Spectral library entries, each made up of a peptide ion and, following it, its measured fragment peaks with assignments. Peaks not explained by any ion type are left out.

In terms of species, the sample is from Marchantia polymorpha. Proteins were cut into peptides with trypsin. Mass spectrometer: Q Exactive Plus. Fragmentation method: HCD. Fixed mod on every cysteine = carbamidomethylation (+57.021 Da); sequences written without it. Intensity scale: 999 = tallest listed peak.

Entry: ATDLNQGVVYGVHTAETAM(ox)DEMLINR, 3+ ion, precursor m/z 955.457
288.118 -> 999 [b3]
1111.533 -> 827 [y20^2]
1033.500 -> 741 [y18^2]
270.108 -> 710 [b3-H2O]
1232.589 -> 558 [y22^2]
824.374 -> 467 [y14^2]
1167.553 -> 436 [y21-NH3^2 iso1]
983.953 -> 434 [y17^2]
173.092 -> 394 [b2]
1079.536 -> 305 [y20-CH4SO^2]
1510.690 -> 301 [y13]
175.118 -> 297 [y1]
343.163 -> 286 [int DLN]
1167.047 -> 276 [y21-NH3^2]
1200.594 -> 262 [b12-NH3]
515.245 -> 261 [b5]
1001.489 -> 251 [y18-CH4SO^2]
155.081 -> 242 [b2-H2O]
902.421 -> 242 [y16^2]
401.205 -> 236 [b4]
1409.642 -> 235 [y12]
775.423 -> 229 [y6]
1338.611 -> 223 [y11]
890.436 -> 220 [y7]
145.097 -> 217 [a2]
1083.014 -> 210 [y19^2]
1209.540 -> 201 [y10]
136.075 -> 193 [imm. Y]
1175.538 -> 188 [b22^2]
643.309 -> 183 [b6]
Chance of being right: 0.98

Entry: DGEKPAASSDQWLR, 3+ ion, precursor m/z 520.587
175.119 -> 999 [y1]
602.341 -> 839 [y4]
717.367 -> 694 [y5]
669.319 -> 603 [b7]
101.071 -> 575 [imm. Q]
804.398 -> 538 [y6]
585.314 -> 505 [y4-NH3]
288.203 -> 477 [y2]
598.282 -> 418 [b6]
159.092 -> 342 [imm. W]
240.134 -> 318 [int PAA]
368.230 -> 238 [int KPAA]
891.430 -> 218 [y7]
102.055 -> 204 [imm. E]
145.060 -> 197 [a2]
173.056 -> 175 [b2]
738.343 -> 157 [b8-H2O]
756.352 -> 133 [b8]
302.097 -> 127 [b3]
651.306 -> 117 [b7-H2O]
580.272 -> 100 [b6-H2O]
158.092 -> 98 [y1-NH3]
369.674 -> 85 [b8-H2O^2]
327.166 -> 84 [int PAAS]
413.190 -> 76 [b9-H2O^2]
229.132 -> 70 [y3-NH3^2]
Chance of being right: 0.99

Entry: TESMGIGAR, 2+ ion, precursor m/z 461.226
691.355 -> 999 [y7]
203.102 -> 699 [a2]
231.097 -> 401 [b2]
473.282 -> 361 [y5]
604.323 -> 193 [y6]
175.119 -> 185 [y1]
303.177 -> 178 [y3]
318.130 -> 112 [b3]
300.119 -> 86 [b3-H2O]
416.260 -> 84 [y4]
102.055 -> 79 [imm. E]
820.393 -> 63 [y8]
286.150 -> 58 [y3-NH3]
158.092 -> 46 [y1-NH3]
143.118 -> 42 [int GI-CO]
802.386 -> 40 [y8-H2O]
674.324 -> 38 [y7-NH3]
213.086 -> 37 [b2-H2O]
171.113 -> 34 [int GI]
452.221 -> 30 [precursor-H2O^2]
191.085 -> 30 [int SM-CO]
104.053 -> 28 [imm. M]
276.102 -> 28 [int SMG]
456.257 -> 22 [y5-NH3]
219.080 -> 21 [int SM]
673.349 -> 21 [y7-H2O]
Chance of being right: 0.99

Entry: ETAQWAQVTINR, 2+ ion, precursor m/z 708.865
801.456 -> 999 [y7]
987.534 -> 749 [y8]
730.419 -> 511 [y6]
503.292 -> 414 [y4]
602.360 -> 270 [y5]
200.103 -> 246 [int AQ]
301.151 -> 197 [int TAQ]
284.124 -> 183 [b3-H2O]
175.118 -> 159 [y1]
412.181 -> 159 [b4-H2O]
213.086 -> 155 [b2-H2O]
598.261 -> 150 [b5-H2O]
289.161 -> 148 [y2]
1115.591 -> 147 [y9]
549.296 -> 131 [y9-H2O^2]
101.071 -> 124 [imm. Q]
1186.630 -> 108 [y10]
402.245 -> 100 [y3]
231.096 -> 93 [b2]
430.192 -> 86 [b4]
386.180 -> 84 [int AQW]
616.266 -> 76 [b5]
1098.560 -> 68 [y9-NH3]
203.102 -> 62 [a2]
159.092 -> 57 [imm. W]
784.430 -> 47 [y7-NH3]
669.300 -> 45 [b6-H2O]
713.394 -> 45 [y6-NH3]
486.266 -> 38 [y4-NH3]
687.310 -> 37 [b6]
588.280 -> 34 [a5]
102.055 -> 33 [a1]
173.092 -> 33 [int TA]
302.132 -> 29 [b3]
970.499 -> 26 [y8-NH3]
494.275 -> 26 [y8^2]
315.145 -> 25 [int QW]
1169.610 -> 22 [y10-NH3]
272.134 -> 21 [y2-NH3]
Chance of being right: 0.99